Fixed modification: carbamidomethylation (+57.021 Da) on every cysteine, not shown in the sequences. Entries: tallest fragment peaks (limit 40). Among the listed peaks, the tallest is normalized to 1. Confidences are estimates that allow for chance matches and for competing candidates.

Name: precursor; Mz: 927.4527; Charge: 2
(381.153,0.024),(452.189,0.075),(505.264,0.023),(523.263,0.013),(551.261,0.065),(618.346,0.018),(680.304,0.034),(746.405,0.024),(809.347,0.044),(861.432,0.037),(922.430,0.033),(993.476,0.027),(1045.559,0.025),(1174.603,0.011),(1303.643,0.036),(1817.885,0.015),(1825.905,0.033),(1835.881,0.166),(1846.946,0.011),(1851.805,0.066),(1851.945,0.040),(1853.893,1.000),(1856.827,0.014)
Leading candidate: (fo)-HSQAVEELADQLEQTK (0.65); HS(fo)QAVEELADQLEQTK (0.20)
These differ only in where the modification sits.
Protein: Myosin-9 (Myh9, Q8VDD5) | Taxon: Mus musculus | Precursor neutral mass: 1852.891 Da
Peak assignments for the leading candidate:
m/z 381.153: b3
m/z 452.189: b4
m/z 505.264: y4
m/z 523.263: a5
m/z 551.261: b5
m/z 618.346: y5
m/z 680.304: b6
m/z 746.405: y6
m/z 809.347: b7
m/z 861.432: y7
m/z 922.430: b8
m/z 993.476: b9
m/z 1045.559: y9
m/z 1174.603: y10
m/z 1303.643: y11
m/z 1853.893: p

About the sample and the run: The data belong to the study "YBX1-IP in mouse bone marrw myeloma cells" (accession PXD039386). The origin of the sample is Mus musculus. Proteolytic enzyme: trypsin. Fragment spectra were generated by CID and measured on Q Exactive HF.